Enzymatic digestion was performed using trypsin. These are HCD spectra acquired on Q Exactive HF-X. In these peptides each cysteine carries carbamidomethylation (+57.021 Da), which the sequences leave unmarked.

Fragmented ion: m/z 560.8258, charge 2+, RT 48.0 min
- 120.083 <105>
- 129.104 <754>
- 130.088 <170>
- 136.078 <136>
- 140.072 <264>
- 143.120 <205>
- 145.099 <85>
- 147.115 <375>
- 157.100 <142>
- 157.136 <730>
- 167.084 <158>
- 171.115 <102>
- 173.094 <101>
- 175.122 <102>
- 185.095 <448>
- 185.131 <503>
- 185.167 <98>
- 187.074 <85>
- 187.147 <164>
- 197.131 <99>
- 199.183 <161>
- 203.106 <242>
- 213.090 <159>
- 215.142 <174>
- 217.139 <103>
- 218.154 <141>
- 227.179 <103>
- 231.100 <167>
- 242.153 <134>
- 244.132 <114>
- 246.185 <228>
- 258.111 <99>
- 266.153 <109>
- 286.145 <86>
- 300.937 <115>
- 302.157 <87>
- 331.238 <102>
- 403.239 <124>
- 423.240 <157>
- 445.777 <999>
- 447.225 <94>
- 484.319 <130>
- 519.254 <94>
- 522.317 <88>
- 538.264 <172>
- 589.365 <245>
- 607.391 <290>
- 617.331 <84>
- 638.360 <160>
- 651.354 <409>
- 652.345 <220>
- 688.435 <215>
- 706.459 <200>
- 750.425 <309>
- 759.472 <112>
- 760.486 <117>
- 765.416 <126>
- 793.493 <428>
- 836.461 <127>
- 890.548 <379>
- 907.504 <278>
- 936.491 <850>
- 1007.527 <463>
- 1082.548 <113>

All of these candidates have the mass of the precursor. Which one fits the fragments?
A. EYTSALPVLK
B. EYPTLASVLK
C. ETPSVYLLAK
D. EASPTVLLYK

Option C: ETPSVYLLAK. Matched b and y ions by option: 1 for A, 1 for B, 9 for C and 1 for D.

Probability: 99%
Fragment annotation: y1-H2O (129.104), y1-NH3 (130.088), Y immonium (136.078), y1 (147.115), a2 (203.106), b2-H2O (213.090), y2 (218.154), b2 (231.100), int(TPS) (286.145), y3 (331.238), y8++ (445.777), y5 (607.391), y6 (706.459), y7 (793.493), y8 (890.548)
Another precursor seems to contribute: IAGEVLDTFR, 2+, precursor 560.81. Ions: y1 (175.122), b2 (185.131), b3 (242.153), y3 (423.240), y5 (651.354), y6 (750.425), y8 (936.491), y9 (1007.527)